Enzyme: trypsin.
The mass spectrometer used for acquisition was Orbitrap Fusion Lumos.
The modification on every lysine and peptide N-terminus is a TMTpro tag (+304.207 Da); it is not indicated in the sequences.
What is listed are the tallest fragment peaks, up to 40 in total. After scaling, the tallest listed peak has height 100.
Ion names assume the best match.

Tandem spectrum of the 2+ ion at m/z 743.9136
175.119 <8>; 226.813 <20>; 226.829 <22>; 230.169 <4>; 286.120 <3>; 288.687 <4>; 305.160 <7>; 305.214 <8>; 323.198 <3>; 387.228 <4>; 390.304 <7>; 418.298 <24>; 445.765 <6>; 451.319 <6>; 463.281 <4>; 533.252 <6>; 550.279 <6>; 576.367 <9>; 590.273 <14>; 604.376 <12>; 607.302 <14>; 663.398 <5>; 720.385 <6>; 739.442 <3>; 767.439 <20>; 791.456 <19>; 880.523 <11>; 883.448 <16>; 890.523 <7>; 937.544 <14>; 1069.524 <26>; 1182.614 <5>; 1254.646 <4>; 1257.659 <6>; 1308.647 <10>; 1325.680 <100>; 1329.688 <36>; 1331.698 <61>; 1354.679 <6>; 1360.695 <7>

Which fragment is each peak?
y1+ +R 175.119; y4+ +PMF 550.279; y5+ +G 607.302; y6+ +I 720.385; y7+ +Y 883.448; y8+ +W 1069.524; b1+ +L 418.298; b2+ +W 604.376; b3+ +Y 767.439; b4+ +I 880.523; b5+ +G 937.544; y2-NH3+ 305.160; y4-NH3+ 533.252; y5-NH3+ 590.273; a1+ 390.304; a3+ 739.442; internal GPM 286.120; intact tag 305.214

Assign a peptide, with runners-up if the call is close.
LWYIGPMFR [0.99]